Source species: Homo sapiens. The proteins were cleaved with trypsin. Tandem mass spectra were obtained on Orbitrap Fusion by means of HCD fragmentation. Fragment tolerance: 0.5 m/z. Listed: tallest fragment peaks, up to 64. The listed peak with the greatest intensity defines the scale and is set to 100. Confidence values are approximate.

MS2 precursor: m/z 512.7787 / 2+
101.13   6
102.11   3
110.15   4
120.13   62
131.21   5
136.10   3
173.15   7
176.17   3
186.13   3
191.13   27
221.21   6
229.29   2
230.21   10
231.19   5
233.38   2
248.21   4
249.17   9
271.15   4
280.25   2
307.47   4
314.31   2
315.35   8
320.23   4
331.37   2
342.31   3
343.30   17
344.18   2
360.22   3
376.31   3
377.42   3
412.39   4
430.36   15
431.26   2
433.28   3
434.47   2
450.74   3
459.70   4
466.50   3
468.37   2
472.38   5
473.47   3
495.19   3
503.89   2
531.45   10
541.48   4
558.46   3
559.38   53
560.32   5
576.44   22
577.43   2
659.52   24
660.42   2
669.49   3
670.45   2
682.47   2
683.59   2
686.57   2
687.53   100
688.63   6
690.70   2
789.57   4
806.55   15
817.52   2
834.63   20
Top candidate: (tmt)-ISEQFTA
ID confidence: 0.95
Formula: C43[13C]4H74N9[15N]O15
Mass error: -1.1 ppm
Explained intensity: 70%
Cleavages seen: 5 of 6
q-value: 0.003
Observed mass: 1023.543 Da
Termini: one end was not made by the enzyme
Stretches of unproven order: T6-A7
Fragment matches:
191.13  y2
343.30  b1
430.36  b2
559.38  b3
687.53  b4
834.63  b5
173.15  y2-H2O
320.23  y3-H2O
412.39  b2-H2O
541.48  b3-H2O
669.49  b4-H2O
817.52  b5-NH3
315.35  a1
531.45  a3
659.52  a4
806.55  a5
120.13  immonium F
431.26  b2 isotope
560.32  b3 isotope
688.63  b4 isotope